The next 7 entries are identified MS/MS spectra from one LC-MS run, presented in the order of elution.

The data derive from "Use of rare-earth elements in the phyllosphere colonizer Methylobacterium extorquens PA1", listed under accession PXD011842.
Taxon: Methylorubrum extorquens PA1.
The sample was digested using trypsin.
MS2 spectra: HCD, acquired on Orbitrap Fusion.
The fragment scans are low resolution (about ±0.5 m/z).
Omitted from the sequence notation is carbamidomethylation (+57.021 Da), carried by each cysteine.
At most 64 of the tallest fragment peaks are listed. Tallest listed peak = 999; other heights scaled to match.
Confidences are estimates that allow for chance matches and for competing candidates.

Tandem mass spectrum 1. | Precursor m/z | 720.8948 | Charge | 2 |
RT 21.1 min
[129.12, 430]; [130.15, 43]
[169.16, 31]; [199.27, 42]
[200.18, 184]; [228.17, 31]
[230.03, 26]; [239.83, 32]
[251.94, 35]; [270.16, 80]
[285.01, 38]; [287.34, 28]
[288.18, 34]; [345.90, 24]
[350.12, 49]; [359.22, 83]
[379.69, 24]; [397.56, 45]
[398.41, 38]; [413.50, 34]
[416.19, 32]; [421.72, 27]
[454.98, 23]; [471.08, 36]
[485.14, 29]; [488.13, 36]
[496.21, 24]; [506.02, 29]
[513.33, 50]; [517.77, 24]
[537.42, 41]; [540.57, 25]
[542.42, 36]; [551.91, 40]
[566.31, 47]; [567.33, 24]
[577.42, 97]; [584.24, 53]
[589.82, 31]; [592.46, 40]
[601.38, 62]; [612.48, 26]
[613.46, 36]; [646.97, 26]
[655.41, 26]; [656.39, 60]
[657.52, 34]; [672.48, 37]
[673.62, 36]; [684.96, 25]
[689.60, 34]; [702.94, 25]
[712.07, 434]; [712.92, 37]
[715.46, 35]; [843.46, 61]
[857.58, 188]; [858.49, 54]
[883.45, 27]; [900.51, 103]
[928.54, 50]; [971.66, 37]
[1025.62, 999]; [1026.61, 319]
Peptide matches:
* ESAKPAPAASAVVSR [confident]
PTMs: none | Calculated mass: 1439.7732 Da | Mass error: +1.3 ppm | Explained intensity: 52% | Bonds covered: 5 of 14 | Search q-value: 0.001 | Observed mass: 1439.775 Da
Ion assignments:
y9	857.58
y10	928.54
y11	1025.62
y12 2+	577.42
y14 2+	656.39
b3	288.18
b4	416.19
y6-NH3	601.38
y7-NH3	672.48
b3-H2O	270.16
b5-NH3	496.21
b6-H2O	566.31
parent-H2O 2+	712.07
y9 M+1	858.49
y11 M+1	1026.61

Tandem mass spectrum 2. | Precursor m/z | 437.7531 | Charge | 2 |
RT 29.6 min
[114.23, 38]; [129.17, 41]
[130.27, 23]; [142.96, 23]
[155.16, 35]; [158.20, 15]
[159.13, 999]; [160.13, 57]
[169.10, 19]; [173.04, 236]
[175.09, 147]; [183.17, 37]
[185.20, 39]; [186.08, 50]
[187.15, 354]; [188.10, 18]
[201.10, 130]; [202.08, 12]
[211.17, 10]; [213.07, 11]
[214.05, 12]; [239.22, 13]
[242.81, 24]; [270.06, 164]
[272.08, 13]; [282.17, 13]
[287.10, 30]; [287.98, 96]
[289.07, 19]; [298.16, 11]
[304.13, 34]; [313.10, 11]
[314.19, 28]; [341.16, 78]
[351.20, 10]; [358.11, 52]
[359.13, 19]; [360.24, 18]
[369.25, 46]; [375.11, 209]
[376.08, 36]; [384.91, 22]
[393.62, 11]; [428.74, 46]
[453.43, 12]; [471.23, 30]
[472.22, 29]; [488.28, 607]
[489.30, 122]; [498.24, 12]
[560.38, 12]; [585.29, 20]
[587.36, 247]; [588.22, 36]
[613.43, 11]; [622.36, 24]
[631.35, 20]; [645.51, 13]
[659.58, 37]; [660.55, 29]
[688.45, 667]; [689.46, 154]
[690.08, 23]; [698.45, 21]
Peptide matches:
* SVTVLAER [confident]
PTMs: none | Calculated mass: 873.4920 Da | Mass error: -0.4 ppm | Explained intensity: 75% | Bonds covered: 6 of 7 | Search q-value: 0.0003 | Observed mass: 873.492 Da
Ion assignments:
y1	175.09
y2	304.13
y3	375.11
y4	488.28
y5	587.36
y6	688.45
b2	187.15
b3	287.98
y2-NH3	287.10
y3-NH3	358.11
y4-NH3	471.23
b3-H2O	270.06
b4-H2O	369.25
a2	159.13
parent-H2O 2+	428.74
y3 M+1	376.08
y4 M+1	489.30
y5 M+1	588.22
y6 M+1	689.46

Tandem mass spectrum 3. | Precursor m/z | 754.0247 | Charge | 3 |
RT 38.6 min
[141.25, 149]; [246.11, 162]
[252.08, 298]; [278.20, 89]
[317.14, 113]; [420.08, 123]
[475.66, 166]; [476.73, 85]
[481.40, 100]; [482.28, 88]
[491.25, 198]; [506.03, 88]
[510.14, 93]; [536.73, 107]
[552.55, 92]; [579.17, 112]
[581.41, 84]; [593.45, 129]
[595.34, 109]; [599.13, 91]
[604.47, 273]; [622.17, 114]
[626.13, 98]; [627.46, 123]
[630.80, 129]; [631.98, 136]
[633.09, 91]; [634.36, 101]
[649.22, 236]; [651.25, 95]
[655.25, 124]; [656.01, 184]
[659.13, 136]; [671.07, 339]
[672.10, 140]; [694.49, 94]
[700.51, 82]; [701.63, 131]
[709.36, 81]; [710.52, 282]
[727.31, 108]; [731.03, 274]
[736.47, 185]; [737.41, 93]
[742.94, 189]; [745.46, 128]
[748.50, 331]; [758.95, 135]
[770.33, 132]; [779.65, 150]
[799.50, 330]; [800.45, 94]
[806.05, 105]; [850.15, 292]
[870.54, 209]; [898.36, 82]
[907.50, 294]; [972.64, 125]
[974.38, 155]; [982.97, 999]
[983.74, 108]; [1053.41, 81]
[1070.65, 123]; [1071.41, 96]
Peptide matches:
* MNAMNTHYPEPTRIESVNR [confident]
PTMs: none | Calculated mass: 2259.0525 Da | Mass error: -0.1 ppm | Explained intensity: 21% | Bonds covered: 8 of 18 | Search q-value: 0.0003 | Observed mass: 2259.052 Da
Ion assignments:
y5	604.47
y9 2+	536.73
y12 2+	731.03
y13 2+	799.50
y14 2+	850.15
y16 2+	972.64
b2	246.11
b3	317.14
b10 2+	595.34
b12 2+	694.49
parent-H2O 3+	748.50

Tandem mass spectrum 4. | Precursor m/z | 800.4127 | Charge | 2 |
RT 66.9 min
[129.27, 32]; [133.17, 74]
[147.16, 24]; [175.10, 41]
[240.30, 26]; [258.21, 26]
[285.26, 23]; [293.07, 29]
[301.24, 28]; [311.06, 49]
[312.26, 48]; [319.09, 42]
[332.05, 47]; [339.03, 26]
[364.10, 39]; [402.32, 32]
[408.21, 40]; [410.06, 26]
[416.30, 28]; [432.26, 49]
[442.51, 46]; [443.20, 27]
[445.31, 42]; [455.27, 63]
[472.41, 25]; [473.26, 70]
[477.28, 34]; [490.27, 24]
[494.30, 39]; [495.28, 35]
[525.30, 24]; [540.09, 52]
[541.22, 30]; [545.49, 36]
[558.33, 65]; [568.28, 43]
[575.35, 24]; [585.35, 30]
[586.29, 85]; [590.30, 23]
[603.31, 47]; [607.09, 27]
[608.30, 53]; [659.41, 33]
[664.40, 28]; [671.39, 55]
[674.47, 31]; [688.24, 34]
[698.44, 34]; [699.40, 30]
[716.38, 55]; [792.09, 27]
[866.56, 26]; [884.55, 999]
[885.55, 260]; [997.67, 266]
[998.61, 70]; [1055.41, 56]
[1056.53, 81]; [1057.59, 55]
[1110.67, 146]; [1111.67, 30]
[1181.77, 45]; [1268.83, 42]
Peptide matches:
* GNCSALLPIEEQIR [confident]
PTMs: only the fixed ones | Calculated mass: 1598.8086 Da | Mass error: +1.4 ppm | Explained intensity: 60% | Bonds covered: 9 of 13 | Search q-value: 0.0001 | Observed mass: 1598.811 Da
Ion assignments:
y1	175.10
y3	416.30
y4	545.49
y5	674.47
y7	884.55
y8	997.67
y9	1110.67
y10	1181.77
y11	1268.83
b3	332.05
b5	490.27
b6	603.31
b7	716.38
y7-H2O	866.56
b5-NH3	473.26
b6-H2O	585.35
b6-NH3	586.29
b7-H2O	698.44
a6	575.35
y7 M+1	885.55
y8 M+1	998.61
y9 M+1	1111.67

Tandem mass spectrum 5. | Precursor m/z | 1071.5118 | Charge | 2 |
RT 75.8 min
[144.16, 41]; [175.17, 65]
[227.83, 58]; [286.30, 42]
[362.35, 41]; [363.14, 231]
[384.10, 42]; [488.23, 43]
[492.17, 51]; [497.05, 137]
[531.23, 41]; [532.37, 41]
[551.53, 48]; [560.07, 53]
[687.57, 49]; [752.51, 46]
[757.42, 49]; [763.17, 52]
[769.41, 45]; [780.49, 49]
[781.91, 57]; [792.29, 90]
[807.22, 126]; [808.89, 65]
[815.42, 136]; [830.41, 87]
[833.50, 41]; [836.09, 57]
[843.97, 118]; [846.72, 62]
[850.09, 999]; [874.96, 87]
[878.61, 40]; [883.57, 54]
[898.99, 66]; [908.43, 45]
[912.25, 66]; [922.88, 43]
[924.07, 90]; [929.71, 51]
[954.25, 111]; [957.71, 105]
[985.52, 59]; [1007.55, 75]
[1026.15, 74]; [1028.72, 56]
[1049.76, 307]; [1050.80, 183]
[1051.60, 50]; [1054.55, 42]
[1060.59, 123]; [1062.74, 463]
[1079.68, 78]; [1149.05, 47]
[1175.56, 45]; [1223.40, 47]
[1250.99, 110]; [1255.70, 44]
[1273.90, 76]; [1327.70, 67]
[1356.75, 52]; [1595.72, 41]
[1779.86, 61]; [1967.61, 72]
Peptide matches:
* TNLDSMFTCTRPLIEGMR [probable]
PTMs: only the fixed ones | Calculated mass: 2141.0068 Da | Mass error: +1.1 ppm | Explained intensity: 37% | Bonds covered: 6 of 17 | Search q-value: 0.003 | Observed mass: 2141.009 Da
Ion assignments:
y1	175.17
y3	363.14
y4	492.17
y7	815.42
y14 2+	850.09
b5	531.23
b11	1327.70
b15	1779.86
y9-H2O	1054.55
b7-NH3	792.29
parent-H2O 2+	1062.74

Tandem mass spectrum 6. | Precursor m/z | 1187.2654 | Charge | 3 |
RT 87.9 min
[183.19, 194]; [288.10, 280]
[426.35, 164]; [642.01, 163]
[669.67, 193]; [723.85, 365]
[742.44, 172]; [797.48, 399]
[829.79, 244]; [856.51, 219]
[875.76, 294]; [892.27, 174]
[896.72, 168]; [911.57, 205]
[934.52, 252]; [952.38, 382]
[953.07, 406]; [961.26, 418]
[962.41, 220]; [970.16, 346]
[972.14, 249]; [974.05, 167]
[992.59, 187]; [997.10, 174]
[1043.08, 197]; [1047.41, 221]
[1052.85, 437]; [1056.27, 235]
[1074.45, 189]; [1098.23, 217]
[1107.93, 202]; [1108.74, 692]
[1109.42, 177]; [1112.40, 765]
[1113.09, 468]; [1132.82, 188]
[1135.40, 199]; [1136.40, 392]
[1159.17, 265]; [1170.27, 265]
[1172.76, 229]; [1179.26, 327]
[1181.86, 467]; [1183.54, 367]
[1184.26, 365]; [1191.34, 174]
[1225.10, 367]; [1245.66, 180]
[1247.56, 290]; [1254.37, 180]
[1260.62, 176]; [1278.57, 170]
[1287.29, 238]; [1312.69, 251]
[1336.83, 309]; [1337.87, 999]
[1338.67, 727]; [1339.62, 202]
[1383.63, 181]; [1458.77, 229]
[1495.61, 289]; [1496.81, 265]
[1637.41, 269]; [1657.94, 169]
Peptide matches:
* TGGQLGPFDDRTPDAEPIAFHPGASIDLLPGELR [probable]
PTMs: none | Calculated mass: 3558.7743 Da | Mass error: +0.0 ppm | Explained intensity: 28% | Bonds covered: 11 of 33 | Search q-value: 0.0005 | Observed mass: 3558.774 Da
Ion assignments:
y2	288.10
y7	797.48
y11	1183.54
y13	1337.87
y13 2+	669.67
y18 2+	952.38
y21 2+	1109.42
y25 3+	896.72
b12	1245.66
b16	1657.94
b16 2+	829.79
b18 2+	934.52
b19 2+	970.16
b29 2+	1495.61
y10 or b21 2+	1112.40

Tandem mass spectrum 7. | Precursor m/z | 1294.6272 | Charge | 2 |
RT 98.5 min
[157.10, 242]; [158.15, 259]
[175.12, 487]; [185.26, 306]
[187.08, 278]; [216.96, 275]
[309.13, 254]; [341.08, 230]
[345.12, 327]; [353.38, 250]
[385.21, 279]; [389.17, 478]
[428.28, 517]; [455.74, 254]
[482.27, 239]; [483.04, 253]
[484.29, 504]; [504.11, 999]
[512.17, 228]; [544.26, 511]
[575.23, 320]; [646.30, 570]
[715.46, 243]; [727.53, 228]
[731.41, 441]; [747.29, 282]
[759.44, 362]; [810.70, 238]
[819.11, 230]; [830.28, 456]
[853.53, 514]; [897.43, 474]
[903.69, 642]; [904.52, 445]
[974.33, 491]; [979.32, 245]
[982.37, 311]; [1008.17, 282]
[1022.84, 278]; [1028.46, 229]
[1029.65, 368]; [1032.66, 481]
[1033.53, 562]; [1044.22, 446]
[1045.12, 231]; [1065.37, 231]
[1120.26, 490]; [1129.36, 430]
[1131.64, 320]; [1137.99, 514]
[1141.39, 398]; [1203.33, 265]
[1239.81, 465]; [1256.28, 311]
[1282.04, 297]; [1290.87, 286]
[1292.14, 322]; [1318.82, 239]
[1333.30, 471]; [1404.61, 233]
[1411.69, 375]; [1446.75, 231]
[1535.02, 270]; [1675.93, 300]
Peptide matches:
* IAASDAGAGTVDLEWVESGLAADVDR [probable]
PTMs: none | Calculated mass: 2587.2402 Da | Mass error: -0.1 ppm | Explained intensity: 28% | Bonds covered: 12 of 25 | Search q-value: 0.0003 | Observed mass: 2587.240 Da
Ion assignments:
y1	175.12
y3	389.17
y4	504.11
y5	575.23
y6	646.30
y7	759.44
y9	903.69
y10	1032.66
y11	1131.64
y13	1446.75
b2	185.26
b12	1029.65
y1-NH3	158.15
a2 or y1-H2O	157.10
y9 M+1	904.52